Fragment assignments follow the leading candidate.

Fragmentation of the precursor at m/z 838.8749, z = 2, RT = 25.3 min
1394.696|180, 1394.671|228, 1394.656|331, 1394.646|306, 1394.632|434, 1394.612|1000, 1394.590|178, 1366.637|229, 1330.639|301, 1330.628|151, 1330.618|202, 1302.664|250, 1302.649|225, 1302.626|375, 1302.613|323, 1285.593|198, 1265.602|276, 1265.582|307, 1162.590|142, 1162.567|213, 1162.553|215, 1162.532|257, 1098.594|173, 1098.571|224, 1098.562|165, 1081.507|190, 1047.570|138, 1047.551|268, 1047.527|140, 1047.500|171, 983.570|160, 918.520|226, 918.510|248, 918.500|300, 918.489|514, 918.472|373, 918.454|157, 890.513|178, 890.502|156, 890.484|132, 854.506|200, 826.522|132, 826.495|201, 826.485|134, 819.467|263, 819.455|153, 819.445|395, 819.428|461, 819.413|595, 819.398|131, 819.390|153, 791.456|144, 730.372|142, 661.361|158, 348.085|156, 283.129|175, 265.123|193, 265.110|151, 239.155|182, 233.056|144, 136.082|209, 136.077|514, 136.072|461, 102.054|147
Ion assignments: 283.129: y2 +YT, 661.361: b5, 819.413: b7 +SA, 918.489: b8 +V, 1047.527: b9 +E, 1162.553: b10 +D, 1265.582: b11 +C, 1394.612: b12 +E, 102.054: y1-H2O, 265.123: y2-H2O, 730.372: b6-H2O, 1098.562: b10-CH4SO, 1330.618: b12-CH4SO, 890.502: a8, 348.085: int EDC, 136.077: imm. Y
Candidate peptides:
#1 RPM[Oxidation]FISAVEDCEYT | very high
Modified residues: oxidation on M3
Elemental formula: C72H109N17O25S2
Calculated mass: 1675.7222 Da
Precursor mass error: +7.8 ppm
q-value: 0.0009
Precursor neutral mass: 1675.735 Da

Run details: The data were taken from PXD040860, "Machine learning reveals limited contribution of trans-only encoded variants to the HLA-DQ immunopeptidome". Sampled organism(s): Homo sapiens. The analysis was done without digesting the sample with a protease. Measured on TripleTOF 5600.